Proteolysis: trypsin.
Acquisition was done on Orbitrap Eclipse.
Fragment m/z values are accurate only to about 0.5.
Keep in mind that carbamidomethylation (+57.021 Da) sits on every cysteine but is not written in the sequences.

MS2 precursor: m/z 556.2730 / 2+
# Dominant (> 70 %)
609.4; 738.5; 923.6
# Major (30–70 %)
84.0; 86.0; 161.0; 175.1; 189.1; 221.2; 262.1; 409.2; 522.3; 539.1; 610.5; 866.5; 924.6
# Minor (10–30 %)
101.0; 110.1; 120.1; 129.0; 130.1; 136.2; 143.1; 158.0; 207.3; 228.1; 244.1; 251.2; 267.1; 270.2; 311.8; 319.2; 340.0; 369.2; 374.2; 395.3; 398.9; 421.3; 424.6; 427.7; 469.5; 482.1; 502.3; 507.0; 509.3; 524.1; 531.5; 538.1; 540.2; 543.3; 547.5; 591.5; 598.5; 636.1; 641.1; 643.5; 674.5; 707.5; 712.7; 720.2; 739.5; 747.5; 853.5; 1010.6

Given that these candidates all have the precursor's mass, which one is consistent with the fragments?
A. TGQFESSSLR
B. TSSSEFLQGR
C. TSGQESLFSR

Choice C, TSGQESLFSR. How many b and y ions match? 3 for A, 4 for B and 12 for C.

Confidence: firm
Peak annotations: 86.0 L/I immonium, 120.1 F immonium, 161.0 a2, 175.1 y1, 189.1 b2, 228.1 b3-H2O, 244.1 y2-H2O, 262.1 y2, 374.2 b4, 409.2 y3, 522.3 y4, 547.5 precursor-H2O^2, 609.4 y5, 610.5 y5 13C, 738.5 y6, 739.5 y6 13C, 866.5 y7, 923.6 y8, 924.6 y8 13C, 1010.6 y9